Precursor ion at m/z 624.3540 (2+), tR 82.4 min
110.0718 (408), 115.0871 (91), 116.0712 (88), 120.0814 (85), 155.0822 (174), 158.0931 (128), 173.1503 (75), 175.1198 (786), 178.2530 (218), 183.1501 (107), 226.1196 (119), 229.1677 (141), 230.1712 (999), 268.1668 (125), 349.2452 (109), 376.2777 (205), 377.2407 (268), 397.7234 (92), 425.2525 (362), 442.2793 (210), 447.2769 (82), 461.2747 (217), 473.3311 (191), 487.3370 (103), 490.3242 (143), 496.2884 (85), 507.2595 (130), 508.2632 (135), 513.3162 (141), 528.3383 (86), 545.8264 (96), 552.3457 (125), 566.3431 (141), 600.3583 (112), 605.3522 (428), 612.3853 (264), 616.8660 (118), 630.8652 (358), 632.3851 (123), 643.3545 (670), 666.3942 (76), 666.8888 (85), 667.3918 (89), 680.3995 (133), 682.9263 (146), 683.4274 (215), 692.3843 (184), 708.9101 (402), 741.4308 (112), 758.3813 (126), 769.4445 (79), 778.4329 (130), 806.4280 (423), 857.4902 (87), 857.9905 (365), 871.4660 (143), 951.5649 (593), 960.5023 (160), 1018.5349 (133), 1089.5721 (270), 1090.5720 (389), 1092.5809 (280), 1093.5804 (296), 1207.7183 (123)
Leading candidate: [TMT6plex]-FLDSNPGLR
Confidence: almost certain, 99%
Mods: a TMT 6/10/11-plex tag on the N-terminus
Calculated mass: 1246.6873 Da
Matched intensity: 40%
Cleavages seen: 7 of 8
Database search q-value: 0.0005
Source protein: AAA ATPase central domain protein (Dhaf_3309, B8G2H7)
Position in protein: 511-519
Stretches of unproven order: P6-G7
Interpreted peaks:
  120.08 immonium F
  158.09 y1-17
  175.12 y1
  230.17 whole tag
  268.17 internal PGL
  349.25 a1
  377.24 b1
  425.25 y4-17
  442.28 y4
  490.32 b2
  605.35 b3
  643.35 y6
  692.38 b4
  758.38 y7
  778.43 a5
  806.43 b5
  871.47 y8
  960.50 b7
Probable second peptide in the scan: [TMT6plex]-YDGK[TMT6plex]PIEVGPLAR [z=3] - b2 508.26, y5 513.32, y6 612.39, y7 741.43, y9 951.56

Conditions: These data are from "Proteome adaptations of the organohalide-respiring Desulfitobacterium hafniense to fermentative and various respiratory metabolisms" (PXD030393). The sample material stems from Desulfitobacterium hafniense DCB-2. Experimental condition: strain: DCB-2; material: cells; extract: OFF-Gel peptide fraction; fraction: 05. Proteins were proteolysed with trypsin. Instrument: Orbitrap Fusion Lumos; fragmentation: HCD.